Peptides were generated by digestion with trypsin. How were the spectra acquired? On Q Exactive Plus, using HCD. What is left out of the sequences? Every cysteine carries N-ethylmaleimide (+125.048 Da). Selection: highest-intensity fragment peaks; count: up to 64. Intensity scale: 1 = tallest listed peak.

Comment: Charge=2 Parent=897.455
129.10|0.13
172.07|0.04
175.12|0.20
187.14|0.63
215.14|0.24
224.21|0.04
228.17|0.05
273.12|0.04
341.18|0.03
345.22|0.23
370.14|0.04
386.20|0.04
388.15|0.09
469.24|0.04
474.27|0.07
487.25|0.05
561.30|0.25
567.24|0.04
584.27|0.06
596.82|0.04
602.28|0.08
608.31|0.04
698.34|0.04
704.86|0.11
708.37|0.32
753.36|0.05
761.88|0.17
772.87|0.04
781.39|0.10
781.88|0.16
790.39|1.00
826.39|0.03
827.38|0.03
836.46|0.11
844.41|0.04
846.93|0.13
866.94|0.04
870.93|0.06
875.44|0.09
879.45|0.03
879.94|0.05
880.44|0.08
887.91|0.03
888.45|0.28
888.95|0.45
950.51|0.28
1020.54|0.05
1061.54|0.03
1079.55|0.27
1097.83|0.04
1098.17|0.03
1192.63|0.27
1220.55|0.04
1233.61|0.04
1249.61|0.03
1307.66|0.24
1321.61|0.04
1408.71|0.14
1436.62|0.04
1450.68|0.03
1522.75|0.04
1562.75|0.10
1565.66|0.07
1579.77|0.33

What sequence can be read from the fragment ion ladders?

The precursor's neutral mass is 1792.895 Da, given m/z 897.455 and charge 2+.

Series: y; read from: C-terminus; start: water plus a proton (19.018):
y1 175.12: +156.10 = R
y3 345.22: +170.10 = a gap that may be A + V, or G + L/I (this step gives no order)
y4 474.27: +129.05 = E
y5 561.30: +87.03 = S
y6 708.37: +147.07 = F
y7 836.46: +128.09 = K
y8 950.51: +114.05 = N
y9 1079.55: +129.04 = E
y10 1192.63: +113.08 = L/I
y11 1307.66: +115.03 = D
y12 1408.71: +101.05 = T
y13 1522.75: +114.04 = N
y14 1579.77: +57.02 = G
Mass difference, last y ion to MH+: 214.13 = a gap that may be L/I + T (this step gives no order)

Beginning at a proton (1.007), read the b ions from the N-terminus:
b2 215.14: +214.13 = a gap that may be L/I + T (this step gives no order)
b4 386.20: +171.06 = a gap that may be G + N (this step gives no order)
b5 487.25: +101.05 = T
b6 602.28: +115.03 = D
b8 844.41: +242.13 = a gap that may be E + L/I, or K + N (this step gives no order)
b(n) 1233.61: +389.20 = a gap of unknown composition

Reading, N- to C-terminus: <gap 214.13>GNTDLENKFSE<gap 170.10>R (unresolved stretches are given as masses). L = Leu or Ile.

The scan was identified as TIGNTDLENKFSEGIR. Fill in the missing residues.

The gap of 214.13 is TI, calculated 214.132.
The gap of 170.10 is GI, calculated 170.106.
Whole peptide: calculated 1792.896 Da, measured 1792.895.

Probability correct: 99%
Annotated peaks: int. GN 172.07, y1 175.12, a2 187.14, b2 215.14, int. GNT 273.12, y3 345.22, b4 386.20, int. GNTD 388.15, b5-18 469.24, y4 474.27, b5 487.25, y5 561.30, b6-18 584.27, y10^2+ 596.82, b6 602.28, b7-17 698.34, y12^2+ 704.86, y6 708.37, y13-17^2+ 753.36, y13^2+ 761.88, y14-18^2+ 781.39, y14-17^2+ 781.88, y14^2+ 790.39, b8-18 826.39, b8-17 827.38, y7 836.46, b8 844.41, y15^2+ 846.93, precursor-18^2+ 888.45, precursor-17^2+ 888.95, y8 950.51, y9-18 1061.54, y9 1079.55, y10 1192.63, b11 1233.61, y11 1307.66, y12 1408.71, y13 1522.75, y14-17 1562.75, y14 1579.77